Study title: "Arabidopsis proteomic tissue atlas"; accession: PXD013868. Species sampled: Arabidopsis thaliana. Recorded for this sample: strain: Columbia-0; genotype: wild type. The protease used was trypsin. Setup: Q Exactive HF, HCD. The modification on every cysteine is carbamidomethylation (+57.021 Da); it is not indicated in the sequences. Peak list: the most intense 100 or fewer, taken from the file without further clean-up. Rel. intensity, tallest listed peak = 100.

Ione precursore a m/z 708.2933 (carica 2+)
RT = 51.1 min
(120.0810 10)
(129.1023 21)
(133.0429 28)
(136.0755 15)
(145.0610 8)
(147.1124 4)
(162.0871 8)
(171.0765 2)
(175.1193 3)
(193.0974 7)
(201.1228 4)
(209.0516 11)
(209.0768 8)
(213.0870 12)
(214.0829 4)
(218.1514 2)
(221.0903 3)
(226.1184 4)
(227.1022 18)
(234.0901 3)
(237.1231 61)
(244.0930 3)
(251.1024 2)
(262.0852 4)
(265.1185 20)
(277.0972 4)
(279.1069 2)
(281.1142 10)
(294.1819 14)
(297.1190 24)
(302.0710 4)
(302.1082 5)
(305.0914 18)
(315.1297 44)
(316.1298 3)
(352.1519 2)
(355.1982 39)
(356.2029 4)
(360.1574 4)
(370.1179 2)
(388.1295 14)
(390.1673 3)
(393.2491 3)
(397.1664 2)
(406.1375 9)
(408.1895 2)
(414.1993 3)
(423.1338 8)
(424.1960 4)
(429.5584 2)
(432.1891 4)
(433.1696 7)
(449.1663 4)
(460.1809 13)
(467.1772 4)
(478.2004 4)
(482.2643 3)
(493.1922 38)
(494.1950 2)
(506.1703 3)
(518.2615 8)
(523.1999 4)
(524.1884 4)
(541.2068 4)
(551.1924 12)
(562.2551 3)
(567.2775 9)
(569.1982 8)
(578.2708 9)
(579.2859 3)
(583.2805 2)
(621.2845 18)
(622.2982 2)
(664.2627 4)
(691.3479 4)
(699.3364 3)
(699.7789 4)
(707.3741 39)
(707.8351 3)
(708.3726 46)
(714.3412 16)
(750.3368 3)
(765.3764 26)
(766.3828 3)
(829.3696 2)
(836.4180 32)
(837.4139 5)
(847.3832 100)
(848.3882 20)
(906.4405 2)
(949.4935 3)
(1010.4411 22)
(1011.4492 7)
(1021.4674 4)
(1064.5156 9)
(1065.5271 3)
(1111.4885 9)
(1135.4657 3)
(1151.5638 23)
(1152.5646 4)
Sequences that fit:
* SGCTYPEKPDFN[Deamidated], probability 99%
Modified residues: deamidation on N12
Theoretical neutral mass: 1414.5711 Da
Error: +0.7 ppm
Share of listed intensity explained: 43%
Residues the ladder does not order: S1-G2, P9-D10, F11-N12
Matched peaks:
847.3832 y7
355.1982 PEK internal
493.1922 y4
133.0429 imm C(cam)
1010.4411 y8
848.3882 y7 isotope
305.0914 b3
621.2845 y5
714.3412 PEKPDF internal
136.0755 imm Y
388.1295 b4-H2O
551.1924 b5-H2O
120.0810 imm F
281.1142 y2
567.2775 PEKPD internal
406.1375 b4
1111.4885 y9
569.1982 b5
145.0610 b2
518.2615 YPEK internal
1011.4492 y8 isotope
541.2068 a5
277.0972 a3
360.1574 PDF internal
699.7789 precursor-NH3 2+
356.2029 PEK internal isotope
424.1960 y7 2+
750.3368 y6
1135.4657 b10
390.1673 YPE internal
494.1950 y4 isotope
829.3696 y7-H2O